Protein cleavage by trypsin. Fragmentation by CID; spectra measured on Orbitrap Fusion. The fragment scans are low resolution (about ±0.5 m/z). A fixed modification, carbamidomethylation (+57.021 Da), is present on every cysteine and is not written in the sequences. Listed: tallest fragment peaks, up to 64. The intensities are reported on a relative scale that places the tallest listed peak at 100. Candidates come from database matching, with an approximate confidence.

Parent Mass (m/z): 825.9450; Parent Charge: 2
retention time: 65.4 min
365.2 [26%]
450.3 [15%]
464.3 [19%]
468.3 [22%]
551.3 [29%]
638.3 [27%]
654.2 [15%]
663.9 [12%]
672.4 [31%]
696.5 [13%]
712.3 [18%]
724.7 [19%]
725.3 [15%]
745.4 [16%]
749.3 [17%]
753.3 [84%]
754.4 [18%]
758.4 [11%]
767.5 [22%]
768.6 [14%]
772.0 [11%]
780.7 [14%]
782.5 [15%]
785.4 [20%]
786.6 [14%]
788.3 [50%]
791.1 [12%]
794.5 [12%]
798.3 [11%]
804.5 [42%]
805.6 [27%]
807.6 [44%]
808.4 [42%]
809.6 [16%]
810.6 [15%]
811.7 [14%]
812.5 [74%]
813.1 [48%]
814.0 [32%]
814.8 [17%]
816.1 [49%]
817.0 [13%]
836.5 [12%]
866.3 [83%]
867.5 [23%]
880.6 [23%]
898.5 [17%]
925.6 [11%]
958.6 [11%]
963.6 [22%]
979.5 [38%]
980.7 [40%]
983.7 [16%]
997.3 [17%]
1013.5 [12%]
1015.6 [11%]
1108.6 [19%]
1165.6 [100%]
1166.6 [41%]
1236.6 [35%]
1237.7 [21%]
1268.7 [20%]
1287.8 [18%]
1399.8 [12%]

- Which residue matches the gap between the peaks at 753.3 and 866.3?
  Spacing 113.0 -> leucine or isoleucine (L/I), residue mass 113.1.

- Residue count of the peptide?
  Number of residues: 16.

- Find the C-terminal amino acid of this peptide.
  That is lysine (K).

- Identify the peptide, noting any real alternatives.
    TTVLAGEIIDSSVMSK: 99%

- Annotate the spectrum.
  y3 365.2
y4 464.3
b5-H2O 468.3
y5 551.3
y6 638.3
b7 672.4
y7 753.3
y7 iso1 754.4
b8-H2O 767.5
b8 785.4
y8 866.3
y8 iso1 867.5
b9 898.5
y9 979.5
b10 1013.5
y10 1108.6
y11 1165.6
y11 iso1 1166.6
y12 1236.6
y12 iso1 1237.7
b13-H2O 1268.7
b14-H2O 1399.8